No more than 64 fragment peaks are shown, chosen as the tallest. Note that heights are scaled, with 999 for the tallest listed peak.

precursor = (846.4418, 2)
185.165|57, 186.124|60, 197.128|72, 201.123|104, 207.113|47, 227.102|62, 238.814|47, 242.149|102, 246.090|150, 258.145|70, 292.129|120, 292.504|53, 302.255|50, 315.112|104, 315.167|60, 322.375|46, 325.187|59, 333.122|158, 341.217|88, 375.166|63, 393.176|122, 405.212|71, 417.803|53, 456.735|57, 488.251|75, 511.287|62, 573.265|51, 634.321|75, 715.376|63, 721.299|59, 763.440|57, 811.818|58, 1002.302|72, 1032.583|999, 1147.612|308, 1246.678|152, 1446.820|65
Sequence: MNSLVDPATIQALYR
ID confidence: 0.90
Modifications: none
Chemical formula: C74H122N20O23S
Calculated mass: 1690.8712 Da
Error: -1.3 ppm
Intensity explained: 57%
Cleavages seen: 6 of 14
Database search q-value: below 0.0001
Protein match: Polyphosphate kinase 1 (ppk1, P58991)
Position in protein: 539-553
Protein's organism: Chlorobaculum tepidum
Measured neutral mass: 1690.869 Da
Order not fixed by the main ion series: M1-N2, P7-T9, I10-R15
Matched peaks: {"763.440": "y6", "1032.583": "y9", "1147.612": "y10", "1246.678": "y11", "246.090": "b2", "333.122": "b3", "315.112": "b3-H2O", "201.123": "SL internal", "242.149": "IQ internal", "315.167": "NSL internal", "511.287": "PATIQ internal"}

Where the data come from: This one is from Chlorobaculum tepidum TLS. Recorded for this sample: material: whole cell lysate; time: 20 hours post incubation. Enzyme used for proteolysis: trypsin. Fragmentation = HCD.